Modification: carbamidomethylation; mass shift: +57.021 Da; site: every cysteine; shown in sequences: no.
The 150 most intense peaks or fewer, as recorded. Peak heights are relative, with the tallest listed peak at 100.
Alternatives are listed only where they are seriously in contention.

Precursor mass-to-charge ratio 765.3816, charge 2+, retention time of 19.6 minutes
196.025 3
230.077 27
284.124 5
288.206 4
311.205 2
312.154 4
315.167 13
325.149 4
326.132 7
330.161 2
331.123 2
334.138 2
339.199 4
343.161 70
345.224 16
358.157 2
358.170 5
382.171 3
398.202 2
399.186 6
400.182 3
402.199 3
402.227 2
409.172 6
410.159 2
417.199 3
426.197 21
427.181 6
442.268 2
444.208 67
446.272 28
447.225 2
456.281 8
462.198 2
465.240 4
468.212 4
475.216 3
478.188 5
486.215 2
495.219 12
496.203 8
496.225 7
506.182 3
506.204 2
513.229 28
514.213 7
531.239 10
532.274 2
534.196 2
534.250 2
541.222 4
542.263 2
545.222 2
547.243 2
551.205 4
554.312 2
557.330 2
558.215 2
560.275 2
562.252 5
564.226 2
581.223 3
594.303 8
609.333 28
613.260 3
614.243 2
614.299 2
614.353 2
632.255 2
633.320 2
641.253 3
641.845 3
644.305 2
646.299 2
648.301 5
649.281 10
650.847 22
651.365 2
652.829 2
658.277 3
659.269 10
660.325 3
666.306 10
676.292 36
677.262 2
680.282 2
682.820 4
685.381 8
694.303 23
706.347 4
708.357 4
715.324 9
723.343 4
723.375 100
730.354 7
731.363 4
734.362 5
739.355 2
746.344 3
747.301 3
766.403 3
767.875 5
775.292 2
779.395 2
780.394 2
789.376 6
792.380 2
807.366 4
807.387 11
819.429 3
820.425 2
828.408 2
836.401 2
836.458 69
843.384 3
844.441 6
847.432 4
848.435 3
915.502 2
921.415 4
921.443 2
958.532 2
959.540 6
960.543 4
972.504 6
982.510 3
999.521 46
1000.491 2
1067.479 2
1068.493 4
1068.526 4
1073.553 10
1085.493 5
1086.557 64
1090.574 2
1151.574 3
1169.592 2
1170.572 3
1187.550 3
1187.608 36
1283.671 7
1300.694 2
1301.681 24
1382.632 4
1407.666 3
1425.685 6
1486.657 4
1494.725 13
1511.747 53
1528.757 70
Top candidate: NDLTSYINYTGLR, confident, 99%
PTMs: none | Monoisotopic mass: 1528.7522 Da | Error: -2.3 ppm | Backbone bonds with an ion: 11 of 12 | Protein: Glycoside hydrolase family 31 (Amuc_1008, B2UQU9) | Organism: Akkermansia muciniphila | Neutral mass: 1528.749 Da
Fragment matches: 288.206 y2; 345.224 y3; 446.272 y4; 609.333 y5; 723.375 y6; 836.458 y7; 999.521 y8; 1086.557 y9; 1187.608 y10; 594.303 y10(2+); 1300.694 y11; 650.847 y11(2+); 708.357 y12(2+); 230.077 b2; 343.161 b3; 444.208 b4; 531.239 b5; 694.303 b6; 807.387 b7; 921.415 b8; 706.347 y6-17; 819.429 y7-17; 982.510 y8-17; 1169.592 y10-18; 1170.572 y10-17; 1283.671 y11-17; 641.845 y11-18(2+); 325.149 b3-18; 326.132 b3-17; 426.197 b4-18; 427.181 b4-17; 513.229 b5-18; 514.213 b5-17; 676.292 b6-18; 789.376 b7-18; 1067.479 b9-17; 315.167 a3; 666.306 a6; 779.395 a7; 417.199 int DLTS; 780.394 a7 M+1; 820.425 y7-17 M+1
Probably co-isolated: AATLVTGALADELQR, 2+, precursor 764.92. Ions: 456.281 b5; 557.330 b6; 614.353 b7; 731.363 y6; 972.504 y9; 1073.553 y10

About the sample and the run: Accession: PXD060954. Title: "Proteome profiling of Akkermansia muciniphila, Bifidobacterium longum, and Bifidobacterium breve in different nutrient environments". The sample under study is from Akkermansia muciniphila ATCC BAA-835. Sample conditions: strain: ATCC BAA-835; treatment: monoculture; medium: BHI base medium; material: cell pellet; time: 24 h. The sample was digested using trypsin. The mass spectrometer used for acquisition was timsTOF Pro.